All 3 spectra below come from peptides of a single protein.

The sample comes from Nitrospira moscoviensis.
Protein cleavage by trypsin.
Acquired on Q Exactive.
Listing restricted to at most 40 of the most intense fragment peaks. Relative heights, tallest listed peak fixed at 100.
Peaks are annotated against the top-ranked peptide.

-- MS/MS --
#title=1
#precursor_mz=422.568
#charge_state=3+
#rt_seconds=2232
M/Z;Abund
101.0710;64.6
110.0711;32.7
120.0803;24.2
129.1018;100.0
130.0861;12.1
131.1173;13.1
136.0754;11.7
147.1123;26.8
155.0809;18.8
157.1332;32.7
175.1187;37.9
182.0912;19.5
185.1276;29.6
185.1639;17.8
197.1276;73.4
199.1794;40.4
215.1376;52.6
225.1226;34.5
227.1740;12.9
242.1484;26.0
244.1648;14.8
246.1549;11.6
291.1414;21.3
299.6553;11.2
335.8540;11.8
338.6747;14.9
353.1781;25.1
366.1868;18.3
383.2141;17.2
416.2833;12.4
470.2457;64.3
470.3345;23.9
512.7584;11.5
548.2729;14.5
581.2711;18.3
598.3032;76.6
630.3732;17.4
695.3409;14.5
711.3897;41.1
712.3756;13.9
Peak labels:
- y1, 175.1187
- y2, 246.1549
- y3, 383.2141
- y4, 470.2457
- y5, 598.3032
- y5(2+), 299.6553
- y6, 711.3897
- y3-NH3, 366.1868
- y5-NH3(2+), 291.1414
- b2-H2O, 225.1226
- b3-H2O, 353.1781
- a2, 215.1376
- internal AL-CO, 157.1332
- internal AL, 185.1276
- internal LL-CO, 199.1794
- internal LL, 227.1740
- internal LQ, 242.1484
- immonium Q, 101.0710
- immonium H, 110.0711
Possible sequences: {"ELQALLQSHAR": "almost certain, 99%"}

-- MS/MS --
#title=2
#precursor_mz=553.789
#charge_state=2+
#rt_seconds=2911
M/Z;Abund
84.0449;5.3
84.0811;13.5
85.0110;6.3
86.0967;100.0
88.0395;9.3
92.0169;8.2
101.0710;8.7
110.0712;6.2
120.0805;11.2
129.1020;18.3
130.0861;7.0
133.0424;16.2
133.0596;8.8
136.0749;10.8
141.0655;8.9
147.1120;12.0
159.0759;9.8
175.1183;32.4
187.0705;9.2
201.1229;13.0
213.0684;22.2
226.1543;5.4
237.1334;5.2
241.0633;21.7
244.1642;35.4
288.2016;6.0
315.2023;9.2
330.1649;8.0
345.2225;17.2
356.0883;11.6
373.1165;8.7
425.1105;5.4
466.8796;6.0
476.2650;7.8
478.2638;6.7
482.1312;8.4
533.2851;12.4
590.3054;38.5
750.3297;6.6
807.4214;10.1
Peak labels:
- y1, 147.1120
- y2, 244.1642
- y3, 315.2023
- y4, 478.2638
- y7, 807.4214
- b2, 187.0705
- y1-H2O, 129.1020
- y1-NH3, 130.0861
- y2-H2O, 226.1543
- a2, 159.0759
- internal LSE, 330.1649
- immonium E-H2O, 84.0449
- immonium K-NH3, 84.0811
- immonium L/I, 86.0967
- immonium D, 88.0395
- immonium Y, 136.0749
Possible sequences: {"ADLSEIYAPK": "almost certain, 99%"}

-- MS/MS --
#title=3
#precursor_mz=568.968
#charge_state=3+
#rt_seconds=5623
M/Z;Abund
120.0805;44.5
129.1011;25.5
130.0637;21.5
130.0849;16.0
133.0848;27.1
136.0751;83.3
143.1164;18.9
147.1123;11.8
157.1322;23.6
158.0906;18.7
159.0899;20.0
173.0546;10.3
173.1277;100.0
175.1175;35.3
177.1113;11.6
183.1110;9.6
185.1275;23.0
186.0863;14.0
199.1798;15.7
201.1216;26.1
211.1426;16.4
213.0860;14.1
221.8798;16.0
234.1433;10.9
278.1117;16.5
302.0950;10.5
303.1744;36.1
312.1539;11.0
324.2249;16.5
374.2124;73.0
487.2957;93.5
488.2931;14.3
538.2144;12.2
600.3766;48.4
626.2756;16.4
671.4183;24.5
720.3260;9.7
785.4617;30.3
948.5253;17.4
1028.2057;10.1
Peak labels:
- y1, 175.1175
- y3, 303.1744
- y4, 374.2124
- y5, 487.2957
- y6, 600.3766
- y7, 671.4183
- y8, 785.4617
- y9, 948.5253
- b2, 201.1216
- y1-NH3, 158.0906
- b2-H2O, 183.1110
- b7-H2O, 626.2756
- a2, 173.1277
- internal AL-CO, 157.1322
- internal GD, 173.0546
- internal AL, 185.1275
- internal NA, 186.0863
- internal YN, 278.1117
- internal GDE, 302.0950
- immonium Y, 136.0751
Possible sequences: {"SIGDEAALYNALLAGAR": "almost certain, 99%"}

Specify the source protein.
Pentapeptide repeat protein (NITMOv2_3836, A0A0K2GGY8).

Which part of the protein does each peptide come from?
ELQALLQSHAR (47-57), SIGDEAALYNALLAGAR (145-161), ADLSEIYAPK (345-354).

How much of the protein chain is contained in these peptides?
38 of 468 residues, which is 8%.